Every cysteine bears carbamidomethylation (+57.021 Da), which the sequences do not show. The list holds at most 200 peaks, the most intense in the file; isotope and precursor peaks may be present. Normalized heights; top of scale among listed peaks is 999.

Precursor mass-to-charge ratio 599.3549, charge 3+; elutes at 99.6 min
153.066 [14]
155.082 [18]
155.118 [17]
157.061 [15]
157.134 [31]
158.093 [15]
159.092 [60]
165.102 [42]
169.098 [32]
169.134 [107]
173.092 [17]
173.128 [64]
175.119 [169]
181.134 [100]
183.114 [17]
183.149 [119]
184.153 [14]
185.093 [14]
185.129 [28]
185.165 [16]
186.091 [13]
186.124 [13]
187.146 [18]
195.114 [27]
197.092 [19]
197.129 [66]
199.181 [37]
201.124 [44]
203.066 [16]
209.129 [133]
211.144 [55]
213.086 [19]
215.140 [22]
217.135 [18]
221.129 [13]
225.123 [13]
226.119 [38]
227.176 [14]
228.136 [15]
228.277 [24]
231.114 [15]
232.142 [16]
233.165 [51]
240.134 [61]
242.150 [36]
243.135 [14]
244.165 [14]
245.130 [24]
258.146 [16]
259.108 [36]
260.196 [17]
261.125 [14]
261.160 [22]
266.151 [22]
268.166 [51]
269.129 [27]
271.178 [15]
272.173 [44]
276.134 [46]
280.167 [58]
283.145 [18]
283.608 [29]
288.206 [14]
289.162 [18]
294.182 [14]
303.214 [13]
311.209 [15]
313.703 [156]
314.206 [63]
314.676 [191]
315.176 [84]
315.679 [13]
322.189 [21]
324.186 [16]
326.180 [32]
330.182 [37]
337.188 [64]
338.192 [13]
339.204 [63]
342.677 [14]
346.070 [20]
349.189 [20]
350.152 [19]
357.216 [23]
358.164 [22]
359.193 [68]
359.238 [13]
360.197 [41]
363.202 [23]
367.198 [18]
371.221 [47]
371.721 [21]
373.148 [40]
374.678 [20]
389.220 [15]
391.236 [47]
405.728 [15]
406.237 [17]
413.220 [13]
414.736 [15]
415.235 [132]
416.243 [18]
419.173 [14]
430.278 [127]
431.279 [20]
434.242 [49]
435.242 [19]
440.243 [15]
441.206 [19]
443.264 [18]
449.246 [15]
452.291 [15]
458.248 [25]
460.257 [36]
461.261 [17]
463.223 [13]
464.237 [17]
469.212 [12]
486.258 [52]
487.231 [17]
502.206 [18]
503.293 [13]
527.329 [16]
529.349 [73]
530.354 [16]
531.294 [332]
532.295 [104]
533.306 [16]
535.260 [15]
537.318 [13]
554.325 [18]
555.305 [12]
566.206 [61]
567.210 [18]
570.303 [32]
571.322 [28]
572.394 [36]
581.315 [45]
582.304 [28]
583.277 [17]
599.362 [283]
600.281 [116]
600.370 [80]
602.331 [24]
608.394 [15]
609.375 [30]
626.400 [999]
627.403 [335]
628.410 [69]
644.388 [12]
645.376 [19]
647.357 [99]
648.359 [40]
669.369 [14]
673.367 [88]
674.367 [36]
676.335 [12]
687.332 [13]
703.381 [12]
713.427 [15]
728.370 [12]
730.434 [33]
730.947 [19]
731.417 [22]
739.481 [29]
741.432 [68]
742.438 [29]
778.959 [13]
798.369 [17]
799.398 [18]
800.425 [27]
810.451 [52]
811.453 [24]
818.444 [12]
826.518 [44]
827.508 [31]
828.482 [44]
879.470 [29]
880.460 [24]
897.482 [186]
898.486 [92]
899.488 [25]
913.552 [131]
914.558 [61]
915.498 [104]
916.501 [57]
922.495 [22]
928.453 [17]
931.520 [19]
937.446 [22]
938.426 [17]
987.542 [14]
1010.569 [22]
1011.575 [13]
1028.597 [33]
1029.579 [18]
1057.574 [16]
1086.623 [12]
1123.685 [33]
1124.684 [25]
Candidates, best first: {"AAPPPPAAPISSIPVAAIR": 0.99}
Mods: none; Molecular formula: C83H138N22O22; Mass error: +4.0 ppm; Cleavages seen: 15 of 18; Neutral mass: 1795.043 Da
Interpreted peaks: 626.400 is y6; 627.403 is y6 isotope; 531.294 is b6; 175.119 is y1; 313.703 is y6^2+; 913.552 is y9; 430.278 is y4; 183.149 is internal PI-CO; 169.134 is internal PV-CO; 532.295 is b6 isotope; 673.367 is b8; 529.349 is y5; 628.410 is y6 2nd isotope; 197.129 is internal PV; 173.128 is internal IS-CO; 337.188 is b4; 339.204 is internal PVAA; 314.206 is y6^2+ isotope; 914.558 is y9 isotope; 240.134 is b3; 211.144 is internal PI; 268.166 is internal PVA; 434.242 is b5; 201.124 is internal IS; 826.518 is y8; 242.150 is internal VAA; 460.257 is internal PPPPA; 674.367 is b8 isotope; 730.434 is y15^2+; 1123.685 is y11; 169.098 is internal AP; 157.134 is internal AI-CO; 609.375 is y6-NH3; 739.481 is y7; 185.129 is internal AI; 195.114 is internal PP; 1124.684 is y11 isotope; 602.331 is b7; 363.202 is internal APPP; 266.151 is internal APP; 431.279 is y4 isotope; 435.242 is b5 isotope; 645.376 is a8; 1029.579 is a12; 461.261 is internal PPPPA isotope; 183.114 is internal IS-H2O; 1057.574 is b12; 530.354 is y5 isotope; 389.220 is internal PPPP; 158.093 is y1-NH3; 452.291 is internal PVAAI; 271.178 is y2-NH3; 184.153 is internal PI-CO isotope; 288.206 is y2; 778.959 is y16^2+; 359.238 is y3; 338.192 is b4 isotope

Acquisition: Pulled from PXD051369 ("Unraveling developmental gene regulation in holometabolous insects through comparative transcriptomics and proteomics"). The sample material stems from Bombyx mori. Experimental condition: material: whole animal; time: egg, freshly laid (white); stage: egg. Proteolytic enzyme: trypsin. Instrument: Orbitrap Exploris 480; fragmentation: HCD.